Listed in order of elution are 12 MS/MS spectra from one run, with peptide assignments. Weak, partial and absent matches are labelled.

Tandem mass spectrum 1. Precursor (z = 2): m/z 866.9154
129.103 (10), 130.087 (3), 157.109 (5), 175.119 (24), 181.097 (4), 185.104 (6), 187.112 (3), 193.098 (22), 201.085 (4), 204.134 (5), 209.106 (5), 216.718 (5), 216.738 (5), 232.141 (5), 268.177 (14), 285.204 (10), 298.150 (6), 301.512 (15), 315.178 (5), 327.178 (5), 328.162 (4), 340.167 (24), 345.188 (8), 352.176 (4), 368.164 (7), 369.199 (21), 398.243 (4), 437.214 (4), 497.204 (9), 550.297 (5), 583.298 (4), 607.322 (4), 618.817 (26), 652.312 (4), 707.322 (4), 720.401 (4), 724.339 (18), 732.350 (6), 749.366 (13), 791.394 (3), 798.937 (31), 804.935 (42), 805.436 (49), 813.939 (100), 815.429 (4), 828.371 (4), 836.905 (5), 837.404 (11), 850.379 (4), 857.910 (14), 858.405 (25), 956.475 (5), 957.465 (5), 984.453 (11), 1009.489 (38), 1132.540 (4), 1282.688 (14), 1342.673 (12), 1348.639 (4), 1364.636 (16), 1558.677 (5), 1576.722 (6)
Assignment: [Carbamidomethyl]-YFEARPYPPGEHGR (favoured)
Peak assignments:
y9: 1009.489
y11++: 618.817
prec-NH3++: 858.405
y1: 175.119
a2: 340.167
a1: 193.098
y3: 369.199
b5: 724.339
b11: 1364.636
prec-H2O++: 857.910
y7: 749.366
b7: 984.453
b3: 497.204
b2: 368.164
y7-NH3: 732.350
y2: 232.141
y1-H2O: 157.109
b13: 1558.677
y10++: 583.298
b5-NH3: 707.322
y12-NH3: 1348.639
y6: 652.312
y3-NH3: 352.176

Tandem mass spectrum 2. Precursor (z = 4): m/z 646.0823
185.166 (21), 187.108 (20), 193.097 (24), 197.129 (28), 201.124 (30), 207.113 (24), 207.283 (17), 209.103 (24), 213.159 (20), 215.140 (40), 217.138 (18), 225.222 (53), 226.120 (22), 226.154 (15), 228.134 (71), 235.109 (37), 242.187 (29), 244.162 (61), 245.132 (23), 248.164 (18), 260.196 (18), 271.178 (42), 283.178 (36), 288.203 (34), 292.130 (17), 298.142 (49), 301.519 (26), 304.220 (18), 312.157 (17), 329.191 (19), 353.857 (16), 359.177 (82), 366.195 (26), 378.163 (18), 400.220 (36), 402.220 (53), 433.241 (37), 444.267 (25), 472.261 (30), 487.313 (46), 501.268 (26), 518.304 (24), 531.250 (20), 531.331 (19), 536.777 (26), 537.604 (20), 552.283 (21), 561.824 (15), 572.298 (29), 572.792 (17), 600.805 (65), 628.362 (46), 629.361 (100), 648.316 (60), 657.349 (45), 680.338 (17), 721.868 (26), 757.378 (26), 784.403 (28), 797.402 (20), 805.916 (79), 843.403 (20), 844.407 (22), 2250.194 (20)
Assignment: LTAHEQYKPAEIGPTVDEN[Deamidated]GVRR (secure)
Precursor mass error: +2.7 ppm
Share of listed intensity explained: 30%
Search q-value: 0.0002
Peak assignments:
y15++: 805.916
y11++: 600.805
y4++: 244.162
internal PAE: 298.142
y4: 487.313
y12++: 657.349
b2: 215.140
y10++: 572.298
b2-H2O: 197.129
y13++: 721.868
y14++: 757.378
y6++: 366.195
b5: 552.283
y15+++: 537.604
b7: 843.403
y15-NH3++: 797.402
b6: 680.338

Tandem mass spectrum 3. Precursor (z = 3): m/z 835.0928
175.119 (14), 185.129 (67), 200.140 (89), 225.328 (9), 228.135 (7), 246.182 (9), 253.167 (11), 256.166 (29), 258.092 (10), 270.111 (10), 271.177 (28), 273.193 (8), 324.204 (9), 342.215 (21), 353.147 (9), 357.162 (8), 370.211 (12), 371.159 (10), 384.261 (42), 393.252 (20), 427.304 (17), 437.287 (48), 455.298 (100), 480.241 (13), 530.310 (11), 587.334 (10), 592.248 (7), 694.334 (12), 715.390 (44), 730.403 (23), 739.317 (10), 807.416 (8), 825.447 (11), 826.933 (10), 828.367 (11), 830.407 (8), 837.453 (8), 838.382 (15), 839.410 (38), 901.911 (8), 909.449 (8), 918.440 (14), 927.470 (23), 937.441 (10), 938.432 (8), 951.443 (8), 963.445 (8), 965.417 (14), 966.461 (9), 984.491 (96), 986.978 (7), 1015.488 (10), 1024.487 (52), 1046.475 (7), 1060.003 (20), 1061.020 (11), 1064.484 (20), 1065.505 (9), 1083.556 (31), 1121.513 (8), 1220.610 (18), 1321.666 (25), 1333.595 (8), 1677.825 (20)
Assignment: IAAKAPDGTPC[Carbamidomethyl]VTHVGPDGAGHFVK with an M+1 precursor (secure)
Share of listed intensity explained: 76%
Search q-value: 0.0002
Source protein: 6-phosphogluconate dehydrogenase, decarboxylating (gndA, A0ABY6IFW0)
Peak assignments:
b5: 455.298
y10: 984.491
internal AK: 200.140
b2: 185.129
y20++: 1024.487
b5-H2O: 437.287
y7: 715.390
b4: 384.261
y16++: 839.410
y11: 1083.556
b3: 256.166
internal AAK: 271.177
y13: 1321.666
y9: 927.470
internal AAKA: 342.215
y21++: 1060.003
y16: 1677.825
y3: 393.252
y12: 1220.610
a5: 427.304
y18++: 918.440
internal PC[Carbamidomethyl]VTHV: 694.334
y4: 530.310
b9: 825.447
y5: 587.334
internal PDGT: 371.159
internal PDG: 270.111
y20-H2O++: 1015.488
internal PC[Carbamidomethyl]: 258.092
y2: 246.182
b11-NH3: 1065.505
internal PC[Carbamidomethyl]V: 357.162
y8: 830.407
y9-H2O: 909.449
b21++: 986.978

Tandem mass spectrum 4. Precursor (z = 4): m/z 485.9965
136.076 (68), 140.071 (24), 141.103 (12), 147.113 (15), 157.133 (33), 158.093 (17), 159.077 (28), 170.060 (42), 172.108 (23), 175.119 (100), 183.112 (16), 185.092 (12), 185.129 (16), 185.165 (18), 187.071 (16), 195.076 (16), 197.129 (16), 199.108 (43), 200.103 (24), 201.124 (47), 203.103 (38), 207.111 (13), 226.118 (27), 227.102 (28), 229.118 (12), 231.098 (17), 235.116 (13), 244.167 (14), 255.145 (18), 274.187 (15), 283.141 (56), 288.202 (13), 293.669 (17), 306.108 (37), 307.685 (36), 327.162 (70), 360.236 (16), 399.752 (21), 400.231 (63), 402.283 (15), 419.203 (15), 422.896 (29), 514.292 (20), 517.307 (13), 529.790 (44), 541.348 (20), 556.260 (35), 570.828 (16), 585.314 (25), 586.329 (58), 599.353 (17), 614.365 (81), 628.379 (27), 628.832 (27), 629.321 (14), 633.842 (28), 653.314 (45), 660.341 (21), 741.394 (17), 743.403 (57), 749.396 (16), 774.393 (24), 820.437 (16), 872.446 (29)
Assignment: NPQAFDPHRFDPDRVK with an M+2 precursor (favoured)
Peak assignments:
y5: 614.365
y5++: 307.685
y10+++: 422.896
y10++: 633.842
y9++: 585.314
b2-NH3: 195.076
y3: 402.283
y1: 147.113
y4: 517.307

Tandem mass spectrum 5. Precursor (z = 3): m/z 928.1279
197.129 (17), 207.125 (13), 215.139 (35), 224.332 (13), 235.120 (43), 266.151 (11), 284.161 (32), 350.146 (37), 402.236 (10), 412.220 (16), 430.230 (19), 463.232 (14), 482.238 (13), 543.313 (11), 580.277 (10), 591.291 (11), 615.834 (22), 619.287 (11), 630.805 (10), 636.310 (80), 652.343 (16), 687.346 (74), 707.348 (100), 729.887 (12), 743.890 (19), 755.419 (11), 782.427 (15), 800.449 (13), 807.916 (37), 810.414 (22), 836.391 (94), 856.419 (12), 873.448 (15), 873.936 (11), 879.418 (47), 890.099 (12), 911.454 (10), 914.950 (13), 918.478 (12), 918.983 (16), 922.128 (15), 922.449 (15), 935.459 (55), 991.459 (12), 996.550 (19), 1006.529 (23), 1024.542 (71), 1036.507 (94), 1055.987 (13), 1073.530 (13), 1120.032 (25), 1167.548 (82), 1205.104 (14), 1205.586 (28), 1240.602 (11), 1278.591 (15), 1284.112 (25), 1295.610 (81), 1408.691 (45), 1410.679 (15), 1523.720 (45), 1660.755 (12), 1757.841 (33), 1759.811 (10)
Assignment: ITSAGLKESHPHDIQMTVEAPNYSR with an M+1 precursor (secure)
Share of listed intensity explained: 83%
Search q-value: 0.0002
Source protein: Inosine-5'-monophosphate dehydrogenase (guaB, A0ABY6IA49)
Peak assignments:
y6: 707.348
y9: 1036.507
y7: 836.391
y10: 1167.548
y11: 1295.610
y5: 636.310
b13++: 687.346
b10: 1024.542
y8: 935.459
y15++: 879.418
y12: 1408.691
y13: 1523.720
internal HP: 235.120
internal PHD: 350.146
b15++: 807.916
b2: 215.139
y15: 1757.841
b3-H2O: 284.161
y23++: 1284.112
y19++: 1120.032
b10-H2O: 1006.529
b5: 430.230
a10: 996.550
b14++: 743.890
b2-H2O: 197.129
b5-H2O: 412.220
prec-NH3+++: 922.128
y11-NH3: 1278.591
internal PHDI: 463.232
internal HP-CO: 207.125
b17-H2O++: 914.950
b8: 800.449
b20++: 1073.530
internal KESH: 482.238
y18++: 1055.987
y24+++: 890.099
y17++: 991.459
y23+++: 856.419
y5-NH3: 619.287
y22++: 1240.602
internal PHDIQ: 591.291
b6: 543.313
a5: 402.236

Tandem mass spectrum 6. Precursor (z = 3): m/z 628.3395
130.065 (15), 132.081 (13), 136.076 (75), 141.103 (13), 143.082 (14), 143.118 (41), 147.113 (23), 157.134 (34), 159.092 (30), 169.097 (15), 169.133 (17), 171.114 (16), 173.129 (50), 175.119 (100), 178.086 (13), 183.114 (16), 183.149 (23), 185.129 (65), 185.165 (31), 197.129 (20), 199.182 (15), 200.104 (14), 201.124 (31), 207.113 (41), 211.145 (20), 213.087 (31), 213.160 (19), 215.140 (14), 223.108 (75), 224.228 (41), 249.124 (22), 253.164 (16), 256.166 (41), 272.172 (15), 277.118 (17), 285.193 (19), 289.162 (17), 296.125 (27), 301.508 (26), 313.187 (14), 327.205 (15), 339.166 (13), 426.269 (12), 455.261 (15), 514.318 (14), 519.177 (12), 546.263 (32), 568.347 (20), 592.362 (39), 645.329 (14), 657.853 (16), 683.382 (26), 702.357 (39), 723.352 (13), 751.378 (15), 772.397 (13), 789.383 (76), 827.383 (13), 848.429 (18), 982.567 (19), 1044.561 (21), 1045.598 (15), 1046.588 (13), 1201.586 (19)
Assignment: IAAIAAGLPDTVSGVQENR with an M+1 precursor (secure)
Share of listed intensity explained: 30%
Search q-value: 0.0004
Peak assignments:
y1: 175.119
y7: 789.383
b2: 185.129
b3: 256.166
y6: 702.357
a2: 157.134
y4: 546.263
b7: 568.347
y11: 1201.586
y2: 289.162
internal AAIA: 327.205
internal AAG: 200.104
internal IAAG: 313.187
y5: 645.329

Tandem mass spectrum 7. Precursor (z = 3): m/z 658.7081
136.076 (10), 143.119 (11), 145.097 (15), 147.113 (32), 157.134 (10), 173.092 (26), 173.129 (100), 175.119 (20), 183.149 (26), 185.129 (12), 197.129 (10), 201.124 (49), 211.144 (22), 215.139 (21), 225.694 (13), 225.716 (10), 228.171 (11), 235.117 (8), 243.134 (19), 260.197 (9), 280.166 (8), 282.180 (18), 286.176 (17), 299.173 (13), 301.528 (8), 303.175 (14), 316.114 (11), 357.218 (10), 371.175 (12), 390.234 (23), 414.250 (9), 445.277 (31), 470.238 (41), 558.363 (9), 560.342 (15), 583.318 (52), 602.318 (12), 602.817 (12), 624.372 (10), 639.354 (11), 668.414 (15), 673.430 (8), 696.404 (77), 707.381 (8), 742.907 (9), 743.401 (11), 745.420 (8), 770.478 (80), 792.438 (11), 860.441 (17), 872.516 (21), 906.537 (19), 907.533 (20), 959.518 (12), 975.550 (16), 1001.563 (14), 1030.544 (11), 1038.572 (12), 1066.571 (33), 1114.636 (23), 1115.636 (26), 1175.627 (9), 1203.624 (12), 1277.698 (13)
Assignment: RTPDLIPLC[Carbamidomethyl]HPLAVSGVK with an M+1 precursor (secure)
Share of listed intensity explained: 45%
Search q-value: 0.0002
Peak assignments:
y8: 770.478
b6: 696.404
b5: 583.318
b4: 470.238
b9: 1066.571
y1: 147.113
y4: 390.234
y9: 907.533
b8: 906.537
internal PLA: 282.180
y3-NH3: 286.176
y6: 560.342
y12: 1277.698
b10: 1203.624
internal PLC[Carbamidomethyl]: 371.175
b10++ iso1: 602.817
a9: 1038.572
b10++: 602.318
b14++: 792.438
y2-H2O: 228.171
y12++: 639.354
b13++: 742.907
a10: 1175.627
b12++: 707.381
y7: 673.430

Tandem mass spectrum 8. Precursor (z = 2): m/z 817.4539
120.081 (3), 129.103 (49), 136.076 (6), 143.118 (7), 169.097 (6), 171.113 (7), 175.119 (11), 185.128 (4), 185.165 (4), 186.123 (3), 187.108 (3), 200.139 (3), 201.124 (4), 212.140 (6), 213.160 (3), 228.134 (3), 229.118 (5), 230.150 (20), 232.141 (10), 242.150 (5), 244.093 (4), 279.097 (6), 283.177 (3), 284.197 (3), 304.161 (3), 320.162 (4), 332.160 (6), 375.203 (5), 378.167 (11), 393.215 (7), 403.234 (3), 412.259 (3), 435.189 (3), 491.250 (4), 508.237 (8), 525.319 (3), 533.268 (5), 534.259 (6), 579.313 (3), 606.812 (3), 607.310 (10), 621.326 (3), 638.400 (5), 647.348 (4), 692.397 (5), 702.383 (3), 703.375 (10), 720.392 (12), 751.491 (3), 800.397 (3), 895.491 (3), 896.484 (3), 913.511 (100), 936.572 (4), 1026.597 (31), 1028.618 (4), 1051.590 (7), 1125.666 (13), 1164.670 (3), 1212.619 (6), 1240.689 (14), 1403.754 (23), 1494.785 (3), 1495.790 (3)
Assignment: TKYDVLPIGITAEGR with an M+1 precursor (secure)
Share of listed intensity explained: 66%
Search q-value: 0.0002
Peak assignments:
y9: 913.511
y10: 1026.597
y13: 1403.754
b2: 230.150
y12: 1240.689
y11: 1125.666
b6: 720.392
internal YDV: 378.167
y1: 175.119
y2: 232.141
b5: 607.310
y7: 703.375
b4: 508.237
internal IG-CO: 143.118
b3: 393.215
internal IG: 171.113
imm Y: 136.076
internal YD: 279.097
b2-H2O: 212.140
b3-H2O: 375.203
a6: 692.397
y5: 533.268
internal YDVL: 491.250
internal VL-CO: 185.165
internal VL: 213.160
y13++: 702.383
y9-NH3: 896.484
internal IGI: 284.197
a5: 579.313

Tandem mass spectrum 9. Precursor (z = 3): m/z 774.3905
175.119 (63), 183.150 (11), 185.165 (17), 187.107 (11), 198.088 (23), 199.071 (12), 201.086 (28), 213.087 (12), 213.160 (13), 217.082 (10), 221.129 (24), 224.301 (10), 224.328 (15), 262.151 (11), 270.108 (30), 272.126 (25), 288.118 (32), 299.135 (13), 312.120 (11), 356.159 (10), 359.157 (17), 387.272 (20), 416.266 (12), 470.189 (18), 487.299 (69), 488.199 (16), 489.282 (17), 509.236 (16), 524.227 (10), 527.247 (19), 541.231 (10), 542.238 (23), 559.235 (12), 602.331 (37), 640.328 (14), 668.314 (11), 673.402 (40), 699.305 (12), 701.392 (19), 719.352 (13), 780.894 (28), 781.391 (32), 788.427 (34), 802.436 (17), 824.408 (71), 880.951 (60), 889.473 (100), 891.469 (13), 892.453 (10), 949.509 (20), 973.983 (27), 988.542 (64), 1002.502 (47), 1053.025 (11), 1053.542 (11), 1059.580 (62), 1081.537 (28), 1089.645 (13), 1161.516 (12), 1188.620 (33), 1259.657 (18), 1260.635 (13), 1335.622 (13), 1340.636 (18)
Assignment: GTGTGWISGPRGEDFTVDAVAAR with an M+1 precursor (probable)
Share of listed intensity explained: 40%
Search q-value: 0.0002
Peak assignments:
y16++: 824.408
y5: 487.299
y1: 175.119
y17++: 880.951
y19++: 1002.502
y6: 602.331
y15++ iso1: 781.391
y15++: 780.894
y21++: 1081.537
y18++: 973.983
b3-H2O: 198.088
b6-H2O: 542.238
y9: 949.509
y7: 701.392
y8: 802.436
b4-H2O: 299.135
y4: 416.266
y20++: 1053.025
b5-H2O: 356.159

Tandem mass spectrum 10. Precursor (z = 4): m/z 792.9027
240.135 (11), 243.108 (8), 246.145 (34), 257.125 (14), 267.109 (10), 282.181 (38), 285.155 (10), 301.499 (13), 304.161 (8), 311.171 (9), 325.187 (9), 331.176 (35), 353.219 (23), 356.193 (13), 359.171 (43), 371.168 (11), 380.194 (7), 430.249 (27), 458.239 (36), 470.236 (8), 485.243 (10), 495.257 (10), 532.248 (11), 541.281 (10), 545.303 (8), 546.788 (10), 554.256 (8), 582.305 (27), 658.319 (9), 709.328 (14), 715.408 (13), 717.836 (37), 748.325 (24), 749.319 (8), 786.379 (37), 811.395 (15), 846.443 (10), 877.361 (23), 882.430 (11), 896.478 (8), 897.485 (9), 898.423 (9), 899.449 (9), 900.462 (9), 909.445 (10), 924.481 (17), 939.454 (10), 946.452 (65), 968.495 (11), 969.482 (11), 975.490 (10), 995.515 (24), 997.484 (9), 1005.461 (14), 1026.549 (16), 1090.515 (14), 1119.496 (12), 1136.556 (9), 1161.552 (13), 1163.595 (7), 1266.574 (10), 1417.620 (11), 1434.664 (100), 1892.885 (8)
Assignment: APLAGTVTSVEHIPGGFVPAFNKESENNER with an M+1 precursor (probable)
Share of listed intensity explained: 49%
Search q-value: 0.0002
Peak assignments:
y12: 1434.664
y17++: 946.452
internal PGGF: 359.171
b3: 282.181
y12++: 717.836
internal PGGFV: 458.239
b12++: 582.305
y6: 748.325
y7: 877.361
b4: 353.219
b11: 1026.549
y12-NH3++: 709.328
y8: 1005.461
y9: 1119.496
y4: 532.248
internal EH: 267.109
y10: 1266.574
internal IPGG: 325.187
y2: 304.161
internal EHI: 380.194

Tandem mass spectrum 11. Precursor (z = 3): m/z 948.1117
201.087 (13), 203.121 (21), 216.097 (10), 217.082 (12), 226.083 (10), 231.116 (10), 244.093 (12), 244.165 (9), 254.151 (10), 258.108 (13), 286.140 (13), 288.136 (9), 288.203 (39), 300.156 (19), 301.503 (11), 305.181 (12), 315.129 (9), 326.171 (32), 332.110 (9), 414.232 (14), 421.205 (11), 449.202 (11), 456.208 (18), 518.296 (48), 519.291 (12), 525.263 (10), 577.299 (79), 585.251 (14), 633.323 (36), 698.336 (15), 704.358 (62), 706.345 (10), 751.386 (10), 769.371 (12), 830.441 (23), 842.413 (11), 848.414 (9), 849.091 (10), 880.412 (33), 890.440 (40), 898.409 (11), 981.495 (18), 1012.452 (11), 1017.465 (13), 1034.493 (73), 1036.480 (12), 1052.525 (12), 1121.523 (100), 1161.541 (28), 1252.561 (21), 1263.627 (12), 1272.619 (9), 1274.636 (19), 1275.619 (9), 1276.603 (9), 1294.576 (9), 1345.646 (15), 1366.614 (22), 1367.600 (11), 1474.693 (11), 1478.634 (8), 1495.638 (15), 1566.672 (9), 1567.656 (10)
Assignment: KN[Deamidated]GLYPGVSDELAENMSSGWADTELR with an M+2 precursor (probable)
Share of listed intensity explained: 66%
Peak assignments:
y10: 1121.523
b5: 577.299
y9: 1034.493
y6: 704.358
y4: 518.296
y7: 890.440
y2: 288.203
y5: 633.323
b11: 1161.541
b8: 830.441
y12: 1366.614
y11: 1252.561
b12: 1274.636
internal PGVSD: 456.208
b13: 1345.646
y13: 1495.638
internal PGVSDE: 585.251
b4: 414.232
y9-NH3: 1017.465
internal N[Deamidated]GL: 286.140
internal AE: 201.087
internal EN: 244.093
internal DT: 217.082
internal N[Deamidated]GLY: 449.202
b14: 1474.693
internal PGV: 254.151
internal EN-H2O: 226.083
internal EN-CO: 216.097
internal SDE: 332.110
y14: 1566.672
internal AEN: 315.129
y13-NH3: 1478.634

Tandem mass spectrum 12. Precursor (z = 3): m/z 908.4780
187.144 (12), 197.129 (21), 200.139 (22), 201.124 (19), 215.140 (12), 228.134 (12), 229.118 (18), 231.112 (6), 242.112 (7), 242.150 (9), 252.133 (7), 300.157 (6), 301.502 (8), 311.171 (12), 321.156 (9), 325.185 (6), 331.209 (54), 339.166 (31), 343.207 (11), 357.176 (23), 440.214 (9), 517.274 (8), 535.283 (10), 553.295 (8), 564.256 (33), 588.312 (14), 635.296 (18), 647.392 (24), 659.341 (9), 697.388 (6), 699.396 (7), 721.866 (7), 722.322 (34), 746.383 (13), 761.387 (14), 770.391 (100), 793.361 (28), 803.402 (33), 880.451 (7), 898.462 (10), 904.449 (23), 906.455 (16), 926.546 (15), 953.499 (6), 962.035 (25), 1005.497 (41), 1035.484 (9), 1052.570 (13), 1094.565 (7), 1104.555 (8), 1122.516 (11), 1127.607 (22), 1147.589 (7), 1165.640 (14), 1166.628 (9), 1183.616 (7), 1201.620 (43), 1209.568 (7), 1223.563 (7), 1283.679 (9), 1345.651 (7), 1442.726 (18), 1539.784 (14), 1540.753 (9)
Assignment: DLAGTLQQALTAPPGSPVTTGSAAADGVR with an M+1 precursor (secure)
Share of listed intensity explained: 57%
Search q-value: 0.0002
Peak assignments:
y17++: 770.391
y3: 331.209
y13: 1201.620
y11: 1005.497
y9: 803.402
b4-H2O: 339.166
b4: 357.176
y10: 904.449
internal PV: 197.129
a2: 201.124
y16: 1442.726
b2: 229.118
y17: 1539.784
y17-H2O++: 761.387
y6: 588.312
y8: 746.383
internal TL: 215.140
internal TL-CO: 187.144
b9: 898.462
y7: 659.341
b5-H2O: 440.214
internal LQ: 242.150
y12: 1104.555
b6-H2O: 553.295
y5: 517.274
internal PPG: 252.133
internal PGS: 242.112
y16++: 721.866
b9-H2O: 880.451
b3: 300.157

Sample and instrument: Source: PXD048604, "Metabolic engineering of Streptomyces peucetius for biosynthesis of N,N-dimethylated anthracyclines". Sampled organism(s): Streptomyces peucetius subsp. caesius. Biomass lysed in SDS buffer, chloroform-methanol precipitation, RapiGest, DTT/iodoacetamide, trypsin digestion, StageTip C18 desalting; nanoLC (HSS T3 C18) on Q Exactive HF, positive DDA, MaxQuant LFQ. Digested with trypsin. Run on Q Exactive HF, fragmented with HCD.